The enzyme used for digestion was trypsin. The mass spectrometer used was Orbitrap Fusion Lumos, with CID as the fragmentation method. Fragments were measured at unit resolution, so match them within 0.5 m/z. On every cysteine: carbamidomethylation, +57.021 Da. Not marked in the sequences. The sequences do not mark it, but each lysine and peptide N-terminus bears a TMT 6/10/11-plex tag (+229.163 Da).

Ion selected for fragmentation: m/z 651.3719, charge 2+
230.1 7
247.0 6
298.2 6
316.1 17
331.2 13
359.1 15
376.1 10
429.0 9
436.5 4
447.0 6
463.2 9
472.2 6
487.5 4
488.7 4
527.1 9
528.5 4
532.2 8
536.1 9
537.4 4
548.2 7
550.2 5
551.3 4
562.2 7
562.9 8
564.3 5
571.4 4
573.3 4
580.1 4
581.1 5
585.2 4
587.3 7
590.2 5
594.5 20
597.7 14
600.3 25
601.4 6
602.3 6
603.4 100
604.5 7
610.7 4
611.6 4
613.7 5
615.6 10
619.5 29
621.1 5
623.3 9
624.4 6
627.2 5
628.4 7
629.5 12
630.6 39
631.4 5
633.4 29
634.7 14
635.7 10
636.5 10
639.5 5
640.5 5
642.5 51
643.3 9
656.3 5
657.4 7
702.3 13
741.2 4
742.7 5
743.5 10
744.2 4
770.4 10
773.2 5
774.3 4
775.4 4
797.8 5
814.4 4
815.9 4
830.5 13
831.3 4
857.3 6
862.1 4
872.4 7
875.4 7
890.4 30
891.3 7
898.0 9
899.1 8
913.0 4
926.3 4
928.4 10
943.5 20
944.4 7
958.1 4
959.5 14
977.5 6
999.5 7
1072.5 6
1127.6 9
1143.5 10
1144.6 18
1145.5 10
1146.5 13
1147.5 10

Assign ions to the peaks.
y5 532.2, y7 +GL 702.3, y8 +Q 830.5, y9 +L 943.5, b1 +E 359.1, b3 +LQ 600.3, b4 +G 657.4, b5 +L 770.4, b7 +SA 928.4, b8 +A 999.5, b9 +Q 1127.6, y6-H2O 627.2, y6-NH3 628.4, a1 331.2, precursor-H2O²⁺ 642.5, b3 isotope 601.4, y8 isotope 831.3, y9 isotope 944.4

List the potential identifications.
ELQGLSAAQR 0.99

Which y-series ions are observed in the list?
y5, y7, y8 and y9.

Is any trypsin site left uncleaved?
Zero.

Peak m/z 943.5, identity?
It is y9 at m/z 943.5: the last 9 residues (LQGLSAAQR), charge 1+.